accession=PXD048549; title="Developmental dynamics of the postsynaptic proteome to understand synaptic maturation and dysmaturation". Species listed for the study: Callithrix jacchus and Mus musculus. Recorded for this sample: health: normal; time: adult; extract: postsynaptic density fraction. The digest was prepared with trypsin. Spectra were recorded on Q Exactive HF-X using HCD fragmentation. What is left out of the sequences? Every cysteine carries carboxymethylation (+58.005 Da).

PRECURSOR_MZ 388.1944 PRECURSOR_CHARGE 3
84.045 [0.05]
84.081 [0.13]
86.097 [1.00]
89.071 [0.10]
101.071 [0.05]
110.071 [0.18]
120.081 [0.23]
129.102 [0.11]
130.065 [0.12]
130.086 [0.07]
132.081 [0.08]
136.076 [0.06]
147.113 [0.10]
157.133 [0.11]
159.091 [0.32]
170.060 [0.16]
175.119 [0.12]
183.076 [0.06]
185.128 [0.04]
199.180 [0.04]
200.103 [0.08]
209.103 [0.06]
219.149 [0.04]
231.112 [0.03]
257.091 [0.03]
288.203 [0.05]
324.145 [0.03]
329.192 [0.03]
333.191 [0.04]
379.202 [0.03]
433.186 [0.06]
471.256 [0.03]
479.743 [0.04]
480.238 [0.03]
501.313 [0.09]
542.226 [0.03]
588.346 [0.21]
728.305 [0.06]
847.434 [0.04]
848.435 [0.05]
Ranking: {"ILAHWACYK": "99%"}
PTMs: only the fixed ones; Calculated mass: 1161.5641 Da; Error: -2.3 ppm; Bond coverage: 4 of 8; Neutral mass: 1161.561 Da; Order taken from the database: I1-A3, A6-Y8
Identified fragments:
84.045 [0.05] (n/a)
84.081 [0.13] (Imm-K-NH3)
86.097 [1.00] (Imm-L/I)
89.071 [0.10] (n/a)
101.071 [0.05] (n/a)
110.071 [0.18] (Imm-H)
120.081 [0.23] (n/a)
129.102 [0.11] (y1-H2O)
130.065 [0.12] (n/a)
130.086 [0.07] (y1-NH3)
132.081 [0.08] (n/a)
136.076 [0.06] (Imm-Y)
147.113 [0.10] (y1)
157.133 [0.11] (internal-LA-CO)
159.091 [0.32] (Imm-W)
170.060 [0.16] (n/a)
175.119 [0.12] (n/a)
183.076 [0.06] (n/a)
185.128 [0.04] (internal-LA)
199.180 [0.04] (a2)
200.103 [0.08] (n/a)
209.103 [0.06] (internal-AH)
219.149 [0.04] (n/a)
231.112 [0.03] (n/a)
257.091 [0.03] (n/a)
288.203 [0.05] (n/a)
324.145 [0.03] (internal-HW)
329.192 [0.03] (n/a)
333.191 [0.04] (n/a)
379.202 [0.03] (n/a)
433.186 [0.06] (y6(2+))
471.256 [0.03] (n/a)
479.743 [0.04] (n/a)
480.238 [0.03] (n/a)
501.313 [0.09] (n/a)
542.226 [0.03] (y4)
588.346 [0.21] (n/a)
728.305 [0.06] (y5)
847.434 [0.04] (n/a)
848.435 [0.05] (n/a)